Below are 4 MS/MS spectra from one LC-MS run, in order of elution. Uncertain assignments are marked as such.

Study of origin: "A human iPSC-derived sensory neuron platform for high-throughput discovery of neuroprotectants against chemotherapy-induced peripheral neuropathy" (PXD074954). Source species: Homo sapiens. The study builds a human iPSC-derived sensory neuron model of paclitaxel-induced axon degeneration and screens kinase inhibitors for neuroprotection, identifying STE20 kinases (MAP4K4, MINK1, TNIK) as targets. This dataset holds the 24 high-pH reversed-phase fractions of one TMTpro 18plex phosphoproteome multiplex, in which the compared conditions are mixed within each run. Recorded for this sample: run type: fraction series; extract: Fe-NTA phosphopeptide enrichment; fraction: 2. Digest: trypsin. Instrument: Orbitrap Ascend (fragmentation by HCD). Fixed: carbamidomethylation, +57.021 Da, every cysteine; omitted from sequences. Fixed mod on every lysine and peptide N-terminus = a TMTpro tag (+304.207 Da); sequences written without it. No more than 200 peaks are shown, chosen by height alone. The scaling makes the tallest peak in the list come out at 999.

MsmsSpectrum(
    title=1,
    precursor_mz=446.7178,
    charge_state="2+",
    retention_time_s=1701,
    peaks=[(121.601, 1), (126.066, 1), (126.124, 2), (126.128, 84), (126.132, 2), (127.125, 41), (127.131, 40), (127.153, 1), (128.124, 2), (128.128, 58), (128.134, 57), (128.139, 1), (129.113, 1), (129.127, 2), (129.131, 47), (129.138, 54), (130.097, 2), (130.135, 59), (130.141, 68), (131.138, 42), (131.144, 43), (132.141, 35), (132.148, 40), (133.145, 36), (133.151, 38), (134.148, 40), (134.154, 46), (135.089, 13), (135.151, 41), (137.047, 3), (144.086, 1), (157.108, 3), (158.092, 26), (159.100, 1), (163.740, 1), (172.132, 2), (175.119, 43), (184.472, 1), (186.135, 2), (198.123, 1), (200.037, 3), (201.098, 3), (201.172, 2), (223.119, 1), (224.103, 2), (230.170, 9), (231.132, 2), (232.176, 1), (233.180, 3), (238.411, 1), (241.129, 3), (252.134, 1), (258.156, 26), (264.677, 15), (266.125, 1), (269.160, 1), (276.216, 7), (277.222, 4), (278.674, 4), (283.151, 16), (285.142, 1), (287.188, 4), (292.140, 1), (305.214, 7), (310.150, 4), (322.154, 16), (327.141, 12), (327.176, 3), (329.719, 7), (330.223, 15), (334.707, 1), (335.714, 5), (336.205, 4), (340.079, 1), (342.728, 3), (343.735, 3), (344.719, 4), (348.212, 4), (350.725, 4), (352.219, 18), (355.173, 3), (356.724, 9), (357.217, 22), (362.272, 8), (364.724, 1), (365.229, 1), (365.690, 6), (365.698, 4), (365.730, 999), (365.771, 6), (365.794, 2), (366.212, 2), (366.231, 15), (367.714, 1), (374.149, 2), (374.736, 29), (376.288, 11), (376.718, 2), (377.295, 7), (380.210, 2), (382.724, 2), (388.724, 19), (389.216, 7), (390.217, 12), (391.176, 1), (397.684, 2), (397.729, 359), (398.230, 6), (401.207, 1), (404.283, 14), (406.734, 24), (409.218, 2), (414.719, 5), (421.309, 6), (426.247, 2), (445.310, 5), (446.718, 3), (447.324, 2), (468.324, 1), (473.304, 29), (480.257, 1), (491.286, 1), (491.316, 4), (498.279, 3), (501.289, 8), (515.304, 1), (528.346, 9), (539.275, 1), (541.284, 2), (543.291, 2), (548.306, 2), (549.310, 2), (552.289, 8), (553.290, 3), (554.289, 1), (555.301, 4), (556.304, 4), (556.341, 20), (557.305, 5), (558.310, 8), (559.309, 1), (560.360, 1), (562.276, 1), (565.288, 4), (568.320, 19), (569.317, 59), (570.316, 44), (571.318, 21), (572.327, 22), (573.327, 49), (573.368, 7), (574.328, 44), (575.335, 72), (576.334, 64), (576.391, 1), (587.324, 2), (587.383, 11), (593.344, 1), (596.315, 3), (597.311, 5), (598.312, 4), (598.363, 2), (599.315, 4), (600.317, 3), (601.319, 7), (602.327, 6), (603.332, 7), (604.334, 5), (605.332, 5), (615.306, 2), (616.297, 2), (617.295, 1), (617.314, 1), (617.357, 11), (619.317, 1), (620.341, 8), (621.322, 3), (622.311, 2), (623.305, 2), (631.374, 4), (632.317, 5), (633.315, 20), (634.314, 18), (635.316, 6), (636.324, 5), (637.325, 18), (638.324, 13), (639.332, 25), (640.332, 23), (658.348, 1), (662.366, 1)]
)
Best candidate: not identified

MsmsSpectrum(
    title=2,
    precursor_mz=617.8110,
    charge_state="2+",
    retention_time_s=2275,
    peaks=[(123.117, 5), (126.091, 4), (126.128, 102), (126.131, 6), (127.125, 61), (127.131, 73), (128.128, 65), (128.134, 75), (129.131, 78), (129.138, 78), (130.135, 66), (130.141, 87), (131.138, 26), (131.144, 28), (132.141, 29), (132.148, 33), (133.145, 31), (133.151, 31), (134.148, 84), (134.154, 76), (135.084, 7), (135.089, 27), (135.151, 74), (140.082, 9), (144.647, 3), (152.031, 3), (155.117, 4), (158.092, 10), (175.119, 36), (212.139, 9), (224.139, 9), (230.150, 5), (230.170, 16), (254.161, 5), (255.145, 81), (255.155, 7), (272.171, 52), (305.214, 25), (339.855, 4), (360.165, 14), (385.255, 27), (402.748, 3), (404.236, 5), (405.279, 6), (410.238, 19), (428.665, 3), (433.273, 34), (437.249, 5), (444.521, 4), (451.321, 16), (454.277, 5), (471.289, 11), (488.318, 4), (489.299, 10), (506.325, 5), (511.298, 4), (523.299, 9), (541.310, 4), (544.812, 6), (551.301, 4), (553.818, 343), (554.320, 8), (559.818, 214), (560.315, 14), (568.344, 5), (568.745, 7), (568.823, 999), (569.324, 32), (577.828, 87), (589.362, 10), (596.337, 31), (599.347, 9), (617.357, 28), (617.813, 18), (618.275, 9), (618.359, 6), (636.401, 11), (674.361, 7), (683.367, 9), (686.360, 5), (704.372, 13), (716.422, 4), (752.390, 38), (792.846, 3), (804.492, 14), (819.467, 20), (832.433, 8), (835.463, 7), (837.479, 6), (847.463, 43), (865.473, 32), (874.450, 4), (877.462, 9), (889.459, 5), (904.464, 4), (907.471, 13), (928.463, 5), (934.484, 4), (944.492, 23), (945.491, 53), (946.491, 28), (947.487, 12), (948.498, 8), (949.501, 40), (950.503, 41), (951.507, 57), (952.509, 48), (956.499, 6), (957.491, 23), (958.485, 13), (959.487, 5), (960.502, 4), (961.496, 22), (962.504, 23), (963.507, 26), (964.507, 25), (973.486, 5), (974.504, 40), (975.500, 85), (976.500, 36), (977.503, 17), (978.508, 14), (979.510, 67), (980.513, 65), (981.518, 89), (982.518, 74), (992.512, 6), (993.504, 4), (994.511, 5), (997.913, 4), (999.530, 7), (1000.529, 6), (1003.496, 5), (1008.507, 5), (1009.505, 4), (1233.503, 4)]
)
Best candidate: QYSS(ph)LPR
Conf.: uncertain
Competing matches: QYS(ph)SLPR - uncertain
Positional isomers that this scan does not fully resolve.
Peaks accounted for for the leading candidate:
y(1) +R	175.119
y(2) +P	272.171
y(3) +L	385.255
b(1) +Q	433.273
b(2) +Y	596.337
b(3) +S	683.367
y(1)-NH3	158.092
y(2)-H2O	254.161
y(2)-NH3	255.145
y(4)-H3PO4	454.277
y(5)-H3PO4	541.310
y(6)-H3PO4	704.372
b(4)-H3PO4	752.390
b(5)-H3PO4	865.473
a(1)	405.279
a(2)	568.344
precursor-H3PO4 2+	568.823
precursor 2+	617.813
tag ion	305.214
reporter ion	126.128
reporter ion	126.131
reporter ion	127.125
reporter ion	127.131
reporter ion	128.128
reporter ion	128.134
reporter ion	129.131
reporter ion	129.138
reporter ion	130.135
reporter ion	130.141
reporter ion	131.138
reporter ion	131.144
reporter ion	132.141
reporter ion	132.148
reporter ion	133.145
reporter ion	133.151
reporter ion	134.148
reporter ion	134.154
reporter ion	135.151
precursor-H3PO4 2+ 13C	569.324

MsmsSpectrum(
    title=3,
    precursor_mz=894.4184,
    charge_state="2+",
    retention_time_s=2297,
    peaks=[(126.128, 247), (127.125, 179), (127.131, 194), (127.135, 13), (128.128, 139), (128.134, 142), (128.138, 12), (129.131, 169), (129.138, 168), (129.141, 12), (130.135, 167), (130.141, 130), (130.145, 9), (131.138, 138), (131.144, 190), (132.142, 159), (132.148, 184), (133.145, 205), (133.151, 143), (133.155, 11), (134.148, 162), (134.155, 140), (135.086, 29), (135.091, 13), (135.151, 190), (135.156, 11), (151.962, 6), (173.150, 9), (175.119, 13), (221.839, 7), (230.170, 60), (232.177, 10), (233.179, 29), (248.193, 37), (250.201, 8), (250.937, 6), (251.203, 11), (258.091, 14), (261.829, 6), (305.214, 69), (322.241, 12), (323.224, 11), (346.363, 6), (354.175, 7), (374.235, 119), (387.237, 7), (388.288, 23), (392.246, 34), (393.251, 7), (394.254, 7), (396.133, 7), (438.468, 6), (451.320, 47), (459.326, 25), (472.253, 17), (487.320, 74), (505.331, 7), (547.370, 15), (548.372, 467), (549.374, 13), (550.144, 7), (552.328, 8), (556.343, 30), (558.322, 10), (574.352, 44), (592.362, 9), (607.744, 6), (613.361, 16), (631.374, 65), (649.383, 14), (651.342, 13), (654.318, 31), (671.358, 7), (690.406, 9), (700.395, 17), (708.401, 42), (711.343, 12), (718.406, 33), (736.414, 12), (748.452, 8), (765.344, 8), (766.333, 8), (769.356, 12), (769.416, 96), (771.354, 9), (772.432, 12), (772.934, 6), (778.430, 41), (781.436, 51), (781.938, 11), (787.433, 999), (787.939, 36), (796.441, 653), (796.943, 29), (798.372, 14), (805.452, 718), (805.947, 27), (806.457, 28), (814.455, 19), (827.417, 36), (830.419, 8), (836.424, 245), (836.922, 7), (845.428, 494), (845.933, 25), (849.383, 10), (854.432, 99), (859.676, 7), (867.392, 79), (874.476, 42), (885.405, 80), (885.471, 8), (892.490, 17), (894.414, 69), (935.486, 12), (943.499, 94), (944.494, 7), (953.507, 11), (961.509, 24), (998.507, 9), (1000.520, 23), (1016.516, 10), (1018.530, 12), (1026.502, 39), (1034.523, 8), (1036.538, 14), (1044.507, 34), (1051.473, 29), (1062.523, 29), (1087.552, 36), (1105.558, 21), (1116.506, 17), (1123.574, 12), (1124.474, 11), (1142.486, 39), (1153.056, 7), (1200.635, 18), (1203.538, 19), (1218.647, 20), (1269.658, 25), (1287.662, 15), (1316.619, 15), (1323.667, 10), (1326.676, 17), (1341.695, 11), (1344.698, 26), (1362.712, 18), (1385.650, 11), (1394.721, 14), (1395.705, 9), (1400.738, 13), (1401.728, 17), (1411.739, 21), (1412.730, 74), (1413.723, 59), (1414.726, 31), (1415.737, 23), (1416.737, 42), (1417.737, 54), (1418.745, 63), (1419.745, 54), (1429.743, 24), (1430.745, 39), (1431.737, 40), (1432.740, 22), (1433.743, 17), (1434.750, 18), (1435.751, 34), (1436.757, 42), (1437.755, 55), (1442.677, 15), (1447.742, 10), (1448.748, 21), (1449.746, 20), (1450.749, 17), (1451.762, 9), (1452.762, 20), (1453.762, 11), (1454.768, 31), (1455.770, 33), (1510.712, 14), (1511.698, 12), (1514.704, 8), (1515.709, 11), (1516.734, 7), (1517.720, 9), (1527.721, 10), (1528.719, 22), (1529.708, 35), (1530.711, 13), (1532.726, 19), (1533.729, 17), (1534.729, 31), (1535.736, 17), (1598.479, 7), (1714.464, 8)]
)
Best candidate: S(ph)LSGSS(ph)PCPK
Conf.: probable
Competing matches: S(ph)LSGS(ph)SPCPK - outside chance
Positional isomers that this scan does not fully resolve.
Peaks accounted for for the leading candidate:
y(1) +K	451.320
y(2) +P	548.372
y(3) +C	708.401
y(4) +P	805.452
y(7) +GSS(ph)	1116.506
y(8) +S	1203.538
y(9) +L	1316.619
y(5)-H3PO4	874.476
y(6)-H3PO4	961.509
y(7)-H3PO4	1018.530
y(8)-H3PO4	1105.558
y(9)-H3PO4	1218.647
b(2)-H3PO4	487.320
b(3)-H3PO4	574.352
b(3)-H2O	654.318
b(4)-H3PO4	631.374
b(4)-H2O	711.343
b(5)-H3PO4	718.406
b(5)-H2O	798.372
b(8)-H3PO4	1142.486
precursor-H3PO4 2+	845.428
precursor-H2O 2+	885.405
precursor 2+	894.414
tag ion	305.214
reporter ion	126.128
reporter ion	127.125
reporter ion	127.131
reporter ion	127.135
reporter ion	128.128
reporter ion	128.134
reporter ion	128.138
reporter ion	129.131
reporter ion	129.138
reporter ion	129.141
reporter ion	130.135
reporter ion	130.141
reporter ion	130.145
reporter ion	131.138
reporter ion	131.144
reporter ion	132.142
reporter ion	132.148
reporter ion	133.145
reporter ion	133.151
reporter ion	133.155
reporter ion	134.148
reporter ion	134.155
reporter ion	135.151
reporter ion	135.156
y(2) 13C	549.374
y(4) 13C	806.457
precursor-H3PO4 2+ 13C	845.933

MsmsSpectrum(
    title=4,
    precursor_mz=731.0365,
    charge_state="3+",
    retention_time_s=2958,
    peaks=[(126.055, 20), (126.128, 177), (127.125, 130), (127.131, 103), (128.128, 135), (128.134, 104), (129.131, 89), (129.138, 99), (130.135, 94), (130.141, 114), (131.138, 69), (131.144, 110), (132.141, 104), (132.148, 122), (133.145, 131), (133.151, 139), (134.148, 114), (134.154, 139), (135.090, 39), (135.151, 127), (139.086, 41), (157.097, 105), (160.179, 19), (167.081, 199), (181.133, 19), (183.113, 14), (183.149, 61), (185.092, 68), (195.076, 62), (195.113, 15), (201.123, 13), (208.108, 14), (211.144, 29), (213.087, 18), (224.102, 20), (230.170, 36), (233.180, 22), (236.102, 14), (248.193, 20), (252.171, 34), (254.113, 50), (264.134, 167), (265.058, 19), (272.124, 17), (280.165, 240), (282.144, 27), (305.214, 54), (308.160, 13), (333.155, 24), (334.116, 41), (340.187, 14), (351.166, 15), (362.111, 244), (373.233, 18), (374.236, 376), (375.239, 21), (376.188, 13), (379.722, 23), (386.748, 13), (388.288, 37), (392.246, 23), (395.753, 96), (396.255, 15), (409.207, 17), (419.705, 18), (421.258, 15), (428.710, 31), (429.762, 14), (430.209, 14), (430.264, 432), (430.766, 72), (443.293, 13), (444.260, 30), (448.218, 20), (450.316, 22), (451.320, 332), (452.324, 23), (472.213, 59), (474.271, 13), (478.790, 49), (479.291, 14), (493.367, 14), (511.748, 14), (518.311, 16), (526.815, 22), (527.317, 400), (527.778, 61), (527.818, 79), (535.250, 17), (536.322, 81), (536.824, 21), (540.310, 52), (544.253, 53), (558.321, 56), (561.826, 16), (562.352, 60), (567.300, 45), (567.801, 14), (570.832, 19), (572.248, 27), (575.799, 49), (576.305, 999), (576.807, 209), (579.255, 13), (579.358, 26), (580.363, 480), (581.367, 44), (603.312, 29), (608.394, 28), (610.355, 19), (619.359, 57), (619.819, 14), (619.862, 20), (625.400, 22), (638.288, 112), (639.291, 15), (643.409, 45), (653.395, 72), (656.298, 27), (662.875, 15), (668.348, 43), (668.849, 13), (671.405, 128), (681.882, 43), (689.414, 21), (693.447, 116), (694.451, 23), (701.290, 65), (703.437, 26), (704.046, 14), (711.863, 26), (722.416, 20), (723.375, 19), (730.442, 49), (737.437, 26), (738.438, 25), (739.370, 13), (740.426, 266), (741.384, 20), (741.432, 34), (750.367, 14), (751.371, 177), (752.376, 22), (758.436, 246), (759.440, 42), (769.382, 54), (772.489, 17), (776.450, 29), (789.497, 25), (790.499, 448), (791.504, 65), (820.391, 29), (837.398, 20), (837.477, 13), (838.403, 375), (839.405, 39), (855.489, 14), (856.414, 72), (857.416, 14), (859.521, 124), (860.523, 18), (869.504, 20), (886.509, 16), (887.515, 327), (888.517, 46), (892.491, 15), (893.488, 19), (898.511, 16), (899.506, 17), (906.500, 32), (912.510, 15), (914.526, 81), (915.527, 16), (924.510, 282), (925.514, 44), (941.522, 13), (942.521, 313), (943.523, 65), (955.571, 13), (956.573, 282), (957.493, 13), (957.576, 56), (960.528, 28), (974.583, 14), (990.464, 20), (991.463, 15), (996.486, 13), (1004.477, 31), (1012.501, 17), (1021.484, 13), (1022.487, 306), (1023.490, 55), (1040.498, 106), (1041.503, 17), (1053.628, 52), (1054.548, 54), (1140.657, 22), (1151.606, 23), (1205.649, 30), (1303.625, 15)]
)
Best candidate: S(ph)PSLSPSPPS(ph)PLEK
Conf.: secure
Competing matches: n/a
Peaks accounted for:
y(1) +K	451.320
y(2) +E	580.363
y(3) +L	693.447
y(4) +P	790.499
y(4) 2+	395.753
y(5) +S(ph)	957.493
y(6) +P	1054.548
y(6) 2+	527.778
y(7) +P	1151.606
y(7) 2+	576.305
y(8) 2+ +S	619.819
y(9) 2+ +P	668.348
y(10) 2+ +S	711.863
b(1) +S(ph)	472.213
b(3) +PS	656.298
b(4) +L	769.382
b(5) +S	856.414
b(7) +PS	1040.498
y(2)-H2O	562.352
y(4)-H2O	772.489
y(4)-H2O 2+	386.748
y(5)-H3PO4	859.521
y(5)-H3PO4 2+	430.264
y(6)-H3PO4	956.573
y(6)-H3PO4 2+	478.790
y(7)-H3PO4	1053.628
y(7)-H3PO4 2+	527.317
y(7)-H2O 2+	567.300
y(8)-H3PO4	1140.657
y(8)-H3PO4 2+	570.832
y(9)-H3PO4 2+	619.359
y(10)-H3PO4 2+	662.875
b(3)-H3PO4	558.321
b(3)-H2O	638.288
b(4)-H3PO4	671.405
b(4)-H2O	751.371
b(5)-H3PO4	758.436
b(5)-H2O	838.403
b(6)-H3PO4	855.489
b(7)-H3PO4	942.521
b(7)-H2O	1022.487
b(10)-H3PO4	1303.625
a(4)	741.384
a(7)	1012.501
PS-CO internal	157.097
PS-H2O internal	167.081
SL-H2O internal	183.113
PL-CO internal	183.149
PS internal	185.092
PP internal	195.113
SL internal	201.123
PL internal	211.144
SPS-H2O internal	254.113
PSP-H2O internal	264.134
PS(ph) internal	265.058
SPS internal	272.124
PSP internal	282.144
PLE internal	340.187
PPS(ph) internal	362.111
PPS(ph)PL internal	572.248
PPS(ph)PLE internal	701.290
tag ion	305.214
reporter ion	126.128
reporter ion	127.125
reporter ion	127.131
reporter ion	128.128
reporter ion	128.134
reporter ion	129.131
reporter ion	129.138
reporter ion	130.135
reporter ion	130.141
reporter ion	131.138
reporter ion	131.144
reporter ion	132.141
reporter ion	132.148
reporter ion	133.145
reporter ion	133.151
reporter ion	134.148
reporter ion	134.154
reporter ion	135.151
y(4) 2+ 13C	396.255
y(5)-H3PO4 2+ 13C	430.766
y(1) 13C	452.324
y(6)-H3PO4 2+ 13C	479.291
y(7)-H3PO4 2+ 13C	527.818
y(7)-H2O 2+ 13C	567.801
y(7) 2+ 13C	576.807
y(2) 13C	581.367
y(9)-H3PO4 2+ 13C	619.862
b(3)-H2O 13C	639.291
y(9) 2+ 13C	668.849
y(3) 13C	694.451
b(4)-H2O 13C	752.376
b(5)-H3PO4 13C	759.440
y(4) 13C	791.504
b(5)-H2O 13C	839.405
b(5) 13C	857.416
y(5)-H3PO4 13C	860.523
b(7)-H3PO4 13C	943.523
y(6)-H3PO4 13C	957.576
b(7)-H2O 13C	1023.490
b(7) 13C	1041.503